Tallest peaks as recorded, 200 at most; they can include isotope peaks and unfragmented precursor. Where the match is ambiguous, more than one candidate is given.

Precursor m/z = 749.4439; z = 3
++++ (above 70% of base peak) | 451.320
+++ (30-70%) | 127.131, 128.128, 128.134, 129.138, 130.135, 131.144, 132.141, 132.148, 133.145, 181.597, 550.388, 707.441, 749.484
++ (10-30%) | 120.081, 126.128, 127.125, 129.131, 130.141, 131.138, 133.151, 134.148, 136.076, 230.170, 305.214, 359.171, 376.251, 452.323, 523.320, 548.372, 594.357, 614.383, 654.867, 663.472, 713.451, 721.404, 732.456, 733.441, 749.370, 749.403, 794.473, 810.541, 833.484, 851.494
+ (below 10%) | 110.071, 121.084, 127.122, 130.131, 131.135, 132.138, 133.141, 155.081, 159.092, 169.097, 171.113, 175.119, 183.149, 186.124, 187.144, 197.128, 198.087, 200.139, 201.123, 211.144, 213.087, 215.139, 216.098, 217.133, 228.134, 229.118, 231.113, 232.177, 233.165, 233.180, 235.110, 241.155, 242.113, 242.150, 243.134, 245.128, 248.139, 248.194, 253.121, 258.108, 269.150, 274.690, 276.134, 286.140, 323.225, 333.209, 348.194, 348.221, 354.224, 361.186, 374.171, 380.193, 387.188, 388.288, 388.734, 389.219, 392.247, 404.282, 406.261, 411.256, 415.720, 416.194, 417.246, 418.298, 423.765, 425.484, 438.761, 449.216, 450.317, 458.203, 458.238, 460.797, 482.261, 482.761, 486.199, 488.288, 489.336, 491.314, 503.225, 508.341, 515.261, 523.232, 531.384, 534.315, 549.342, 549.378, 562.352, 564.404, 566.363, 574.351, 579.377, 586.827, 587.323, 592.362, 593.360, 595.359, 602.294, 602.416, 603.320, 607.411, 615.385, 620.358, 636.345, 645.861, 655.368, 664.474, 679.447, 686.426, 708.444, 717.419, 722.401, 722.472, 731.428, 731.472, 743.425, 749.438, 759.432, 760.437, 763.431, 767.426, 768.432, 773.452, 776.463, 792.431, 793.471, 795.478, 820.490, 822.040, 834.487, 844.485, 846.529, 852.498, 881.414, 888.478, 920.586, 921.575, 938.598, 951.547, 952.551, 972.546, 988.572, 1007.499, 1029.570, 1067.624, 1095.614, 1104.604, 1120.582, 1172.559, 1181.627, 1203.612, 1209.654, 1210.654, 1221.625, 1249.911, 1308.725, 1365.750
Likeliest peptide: [+304.2071]-AFAISGPFNVQFLVK[+304.2071]
Probability correct: 99%
Close rivals: none close
PTMs: a TMTpro tag on the N-terminus and a TMTpro tag on K15; Formula: C96[13C]14H170N20[15N]4O25; Theoretical neutral mass: 2245.3120 Da; Precursor error: -0.9 ppm; Explained intensity: 60%; Backbone bonds with an ion: 13 of 14; From protein: Carbamoyl-phosphate synthase [ammonia], mitochondrial (Cps1, Q8C196); Location: 1233-1247; Neutral mass: 2245.310 Da
Assignments: 451.32 = y(1), 550.39 = y(2), 133.15 = reporter, 707.44 = b(4), 129.14 = reporter, 130.14 = reporter, 128.13 = reporter, 132.14 = reporter, 128.13 = reporter, 132.15 = reporter, 127.13 = reporter, 131.14 = reporter, 129.13 = reporter, 127.13 = reporter, 134.15 = reporter, 594.36 = b(3), 130.14 = reporter, 851.49 = b(6), 133.15 = reporter, 131.14 = reporter, 120.08 = imm. F, 663.47 = y(3), 794.47 = b(5), 810.54 = y(4), 126.13 = reporter, 305.21 = tag ion, 452.32 = y(1) isotope, 359.17 = PFN internal, 376.25 = b(1), 833.48 = b(6)-H2O, 523.32 = b(2), 217.13 = PF-CO internal, 834.49 = b(6)-H2O isotope, 938.60 = y(5), 1209.65 = b(9), 416.19 = GPFN internal, 1095.61 = b(8), 776.46 = b(5)-H2O, 679.45 = a(4), 921.58 = y(5)-NH3, 1308.73 = b(10), 708.44 = b(4) isotope, 852.50 = b(6) isotope, 155.08 = GP internal, 276.13 = QF internal, 458.24 = PFNV internal, 245.13 = PF internal, 389.22 = QFL internal, 228.13 = VQ internal, 795.48 = b(5) isotope, 201.12 = IS internal, 361.19 = FNV internal, 1210.65 = b(9) isotope, 664.47 = y(3) isotope, 242.11 = SGP internal, 1067.62 = a(8), 127.12 = reporter, 488.29 = VQFL internal, 595.36 = b(3) isotope, 121.08 = imm. F isotope, 248.14 = QF-CO internal, 566.36 = a(3), 133.14 = reporter, 200.14 = VQ-CO internal, 132.14 = reporter, 130.13 = reporter, 131.14 = reporter

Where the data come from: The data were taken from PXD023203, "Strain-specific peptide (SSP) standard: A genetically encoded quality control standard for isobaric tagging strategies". The biological source of the sample is Mus musculus. Experimental condition: material: liver; mixed channels: liver from 8 mouse strains (129S1/SvImJ, A/J, C57BL/6J, CAST/EiJ, NOD/ShiLtJ, NZO/HlLtJ, PWK/PhJ, WSB/EiJ). The protein sample was treated with trypsin for digestion. Data were collected with HCD fragmentation on Orbitrap Eclipse.